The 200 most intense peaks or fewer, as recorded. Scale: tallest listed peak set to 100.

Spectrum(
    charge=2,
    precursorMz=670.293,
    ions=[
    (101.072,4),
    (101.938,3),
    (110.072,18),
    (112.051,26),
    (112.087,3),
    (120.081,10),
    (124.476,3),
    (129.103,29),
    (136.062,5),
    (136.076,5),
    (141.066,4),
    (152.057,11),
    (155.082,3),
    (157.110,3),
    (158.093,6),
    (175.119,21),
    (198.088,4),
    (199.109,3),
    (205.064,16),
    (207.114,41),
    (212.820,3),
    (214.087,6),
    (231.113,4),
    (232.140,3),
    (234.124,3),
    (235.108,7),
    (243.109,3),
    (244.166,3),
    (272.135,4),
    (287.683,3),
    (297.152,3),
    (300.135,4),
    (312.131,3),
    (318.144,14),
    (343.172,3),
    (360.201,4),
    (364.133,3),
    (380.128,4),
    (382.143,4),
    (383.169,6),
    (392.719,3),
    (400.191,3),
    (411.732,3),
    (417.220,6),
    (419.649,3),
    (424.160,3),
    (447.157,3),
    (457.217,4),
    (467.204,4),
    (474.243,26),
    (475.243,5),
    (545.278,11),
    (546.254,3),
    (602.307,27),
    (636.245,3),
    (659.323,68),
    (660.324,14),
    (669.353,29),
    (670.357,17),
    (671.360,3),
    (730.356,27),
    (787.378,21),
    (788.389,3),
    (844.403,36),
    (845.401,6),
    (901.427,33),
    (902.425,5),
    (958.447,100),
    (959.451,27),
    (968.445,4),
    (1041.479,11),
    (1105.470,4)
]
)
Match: SFM(+15.99)GGGGAGGAGGAGGR (confidence 0.99)
Modified residues: oxidation on M3; Intensity explained: 71%; From protein: Hsc70 cochaperone (NCU10273, A7UWE4); Residues: 349-365; Taxon: Neurospora crassa; Stretches of unproven order: S1-F2, A14-G15
Fragment assignments: 175.119 y(1) +R | 232.140 y(2) +G | 360.201 y(4) +AG | 417.220 y(5) +G | 474.243 y(6) +G | 545.278 y(7) +A | 602.307 y(8) +G | 659.323 y(9) +G | 730.356 y(10) +A | 787.378 y(11) +G | 844.403 y(12) +G | 901.427 y(13) +G | 958.447 y(14) +G | 1105.470 y(15) +M(+15.99) | 235.108 b(2) +SF | 382.143 b(3) +M(+15.99) | 157.110 y(1)-H2O | 158.093 y(1)-NH3 | 272.135 y(3)-NH3 | 343.172 y(4)-NH3 | 400.191 y(5)-NH3 | 457.217 y(6)-NH3 | 1041.479 y(15)-CH4SO | 318.144 b(3)-CH4SO | 364.133 b(3)-H2O | 207.114 a(2) | 205.064 internal M(+15.99)G | 243.109 internal GGGA | 112.087 R-NH3 immonium | 120.081 F immonium | 475.243 y(6) M+1 | 660.324 y(9) M+1 | 845.401 y(12) M+1 | 902.425 y(13) M+1 | 959.451 y(14) M+1

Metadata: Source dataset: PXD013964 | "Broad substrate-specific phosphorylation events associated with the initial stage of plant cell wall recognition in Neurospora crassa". Species of origin: Neurospora crassa. Sample conditions: strain: FGSC 2489; genotype: wild type; medium: Vogel's salts, pre-grown on 2% sucrose; treatment: D-xylose; dose: 2 mM; time: 2 minute. The peptides result from digestion with trypsin. Spectra from Q Exactive.